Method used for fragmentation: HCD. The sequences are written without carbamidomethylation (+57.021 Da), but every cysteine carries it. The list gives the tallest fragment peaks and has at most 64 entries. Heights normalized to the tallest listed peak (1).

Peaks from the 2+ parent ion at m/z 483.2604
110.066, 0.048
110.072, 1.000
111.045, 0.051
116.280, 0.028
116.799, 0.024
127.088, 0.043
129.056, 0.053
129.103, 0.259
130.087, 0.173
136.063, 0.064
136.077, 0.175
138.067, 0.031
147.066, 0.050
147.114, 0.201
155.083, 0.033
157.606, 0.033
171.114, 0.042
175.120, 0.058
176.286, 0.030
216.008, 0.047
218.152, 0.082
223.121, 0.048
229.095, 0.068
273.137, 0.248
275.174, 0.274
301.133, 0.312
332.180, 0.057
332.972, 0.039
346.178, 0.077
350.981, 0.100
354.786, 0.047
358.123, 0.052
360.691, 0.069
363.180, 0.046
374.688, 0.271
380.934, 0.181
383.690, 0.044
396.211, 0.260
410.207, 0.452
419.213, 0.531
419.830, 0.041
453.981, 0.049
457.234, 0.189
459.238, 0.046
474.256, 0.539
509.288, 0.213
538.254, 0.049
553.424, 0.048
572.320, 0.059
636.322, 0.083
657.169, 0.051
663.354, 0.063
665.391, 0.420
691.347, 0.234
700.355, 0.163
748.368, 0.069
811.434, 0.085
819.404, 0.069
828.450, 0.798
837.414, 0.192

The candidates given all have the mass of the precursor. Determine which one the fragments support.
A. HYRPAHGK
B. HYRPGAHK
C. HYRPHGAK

Answer: C

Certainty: 99%
Peak identities: 110.072 is Imm-H, 129.103 is y1-H2O, 130.087 is y1-NH3, 136.077 is Imm-Y, 147.114 is y1, 218.152 is y2, 273.137 is a2, 275.174 is y3, 301.133 is b2, 346.178 is b5²⁺, 363.180 is internal PHGA, 374.688 is b6²⁺, 410.207 is b7²⁺, 457.234 is b3, 474.256 is prec-H2O²⁺, 509.288 is y5, 663.354 is a5, 665.391 is y6, 691.347 is b5, 748.368 is b6, 811.434 is y7-NH3, 819.404 is b7, 828.450 is y7